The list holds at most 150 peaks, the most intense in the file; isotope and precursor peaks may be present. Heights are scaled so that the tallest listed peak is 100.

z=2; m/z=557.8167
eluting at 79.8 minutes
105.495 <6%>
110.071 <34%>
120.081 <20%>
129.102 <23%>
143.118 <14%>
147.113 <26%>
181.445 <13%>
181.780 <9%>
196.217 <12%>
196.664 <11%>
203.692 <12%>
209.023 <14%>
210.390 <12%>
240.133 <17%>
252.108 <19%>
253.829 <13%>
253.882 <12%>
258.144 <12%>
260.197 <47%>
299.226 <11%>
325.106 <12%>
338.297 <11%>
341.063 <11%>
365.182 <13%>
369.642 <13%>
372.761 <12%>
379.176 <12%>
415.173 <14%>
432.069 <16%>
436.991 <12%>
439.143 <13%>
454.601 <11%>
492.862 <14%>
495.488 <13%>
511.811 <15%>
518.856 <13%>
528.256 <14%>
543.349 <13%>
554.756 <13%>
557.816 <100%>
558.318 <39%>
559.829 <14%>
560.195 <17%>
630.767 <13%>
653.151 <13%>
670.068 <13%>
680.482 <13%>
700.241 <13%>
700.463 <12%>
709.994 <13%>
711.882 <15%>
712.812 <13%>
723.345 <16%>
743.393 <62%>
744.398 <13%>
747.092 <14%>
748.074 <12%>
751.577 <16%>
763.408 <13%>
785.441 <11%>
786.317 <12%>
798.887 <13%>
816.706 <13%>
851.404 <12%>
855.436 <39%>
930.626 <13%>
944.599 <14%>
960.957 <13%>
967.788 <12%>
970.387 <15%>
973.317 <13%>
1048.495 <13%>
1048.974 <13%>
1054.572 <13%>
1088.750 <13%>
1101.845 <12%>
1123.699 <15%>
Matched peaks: 147.113 y1 +K; 260.197 y2 +I; 700.463 y6; 252.108 b2 +HN; 415.173 b3 +Y; 528.256 b4 +L; 855.436 b7 +VLD; 129.102 y1-H2O; 557.816 p²⁺; 110.071 Imm-H; 558.318 p²⁺ 13C
Putative peptide: HNYLVLDIK
Confidence in the match: 0.99
Mods: none; Elemental formula: C52H83N13O14; Monoisotopic mass: 1113.6182 Da; Share of listed intensity explained: 29%; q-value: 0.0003; Order not fixed by the main ion series: H1-N2, V5-D7

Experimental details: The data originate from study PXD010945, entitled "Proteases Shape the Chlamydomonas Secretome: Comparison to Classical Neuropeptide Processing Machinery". Sample from Chlamydomonas reinhardtii. Sample details: material: soluble secretome of mating gametes; extract: SDS-PAGE gel slice, tryptic digest. Proteins were subjected to digestion with trypsin. Acquisition was done on Orbitrap Fusion.